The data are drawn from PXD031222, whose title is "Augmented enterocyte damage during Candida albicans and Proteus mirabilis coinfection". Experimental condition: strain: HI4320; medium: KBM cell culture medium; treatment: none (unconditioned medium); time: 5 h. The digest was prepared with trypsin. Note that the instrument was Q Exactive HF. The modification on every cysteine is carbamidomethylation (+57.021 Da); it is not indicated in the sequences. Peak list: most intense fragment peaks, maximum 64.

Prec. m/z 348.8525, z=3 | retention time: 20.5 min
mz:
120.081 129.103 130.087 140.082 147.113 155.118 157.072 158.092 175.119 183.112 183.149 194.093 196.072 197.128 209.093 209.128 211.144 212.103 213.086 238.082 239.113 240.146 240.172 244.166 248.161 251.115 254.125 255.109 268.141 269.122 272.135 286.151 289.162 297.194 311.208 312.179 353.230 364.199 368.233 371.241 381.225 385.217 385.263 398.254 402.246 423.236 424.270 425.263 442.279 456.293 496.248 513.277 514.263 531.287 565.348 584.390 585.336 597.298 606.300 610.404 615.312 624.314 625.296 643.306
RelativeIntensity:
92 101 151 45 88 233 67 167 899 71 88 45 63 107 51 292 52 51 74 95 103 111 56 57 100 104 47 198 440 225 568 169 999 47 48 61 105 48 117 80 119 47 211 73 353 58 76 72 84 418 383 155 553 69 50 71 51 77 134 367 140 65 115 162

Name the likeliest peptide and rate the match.
- ERLDEINR, firm, 99%

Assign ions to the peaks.
y1-NH3	158.092
y1	175.119
b2-H2O	268.141
b2-NH3	269.122
y2-NH3	272.135
b2	286.151
y2	289.162
a3	371.241
b3-H2O	381.225
y3-NH3	385.217
y3	402.246
b4-H2O	496.248
y4-H2O	513.277
b4	514.263
y4	531.287
a5	615.312
b5-H2O	625.296
b5	643.306

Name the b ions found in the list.
b2, b4 and b5.

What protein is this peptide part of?
Flagellin (fliC1, B4EYK5, Proteus mirabilis), residues 118 to 125.

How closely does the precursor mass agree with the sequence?
With a calculated m/z of 348.8526, the error comes to -0.3 ppm.